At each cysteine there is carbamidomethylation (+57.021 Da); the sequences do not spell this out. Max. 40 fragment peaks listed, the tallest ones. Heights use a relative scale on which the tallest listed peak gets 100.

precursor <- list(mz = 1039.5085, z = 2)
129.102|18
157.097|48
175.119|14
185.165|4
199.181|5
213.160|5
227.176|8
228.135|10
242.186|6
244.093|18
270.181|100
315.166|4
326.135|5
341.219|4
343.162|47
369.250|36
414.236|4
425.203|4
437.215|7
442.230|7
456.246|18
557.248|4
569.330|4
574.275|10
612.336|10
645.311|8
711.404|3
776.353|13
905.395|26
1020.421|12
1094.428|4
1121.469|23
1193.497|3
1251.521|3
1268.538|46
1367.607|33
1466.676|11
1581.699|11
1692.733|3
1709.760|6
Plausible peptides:
- (carb)-LLVQDVVFTDEMAHFDR 0.99
Modified residues: carbamylation on the N-terminus
Molecular formula: C92H140N24O29S
Theoretical neutral mass: 2076.9939 Da
Precursor mass error: +4.1 ppm
Backbone bonds with an ion: 15 of 16
Source protein: Catalase (CAT, P04040)
Position in protein: 50-66
Residues the ladder does not order: F15-D16
Annotated peaks:
b2	270.18
b1	157.10
int VQD	343.16
y10	1268.54
b3	369.25
y11	1367.61
y7	905.40
y9	1121.47
a1	129.10
int LVQD	456.25
int QD	244.09
y1	175.12
y6	776.35
y8	1020.42
y12	1466.68
y13	1581.70
y4	574.28
b5	612.34
int VQ	228.14
y5	645.31
int VQDV	442.23
y3	437.22
a2	242.19
y14	1709.76
int LV	213.16
int LV-CO	185.17
int LVQ	341.22
y4-NH3	557.25
y14-NH3	1692.73
y10-NH3	1251.52
b6	711.40

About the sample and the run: The sample analysed here came from Homo sapiens. Recorded for this sample: clinical group: histologically normal; time: adult; material: kidney; extract: basic reversed-phase peptide fractionation; method: basic reversed-phase fractionation, LTQ Orbitrap Velos; fraction: 19. Method used for fragmentation: HCD.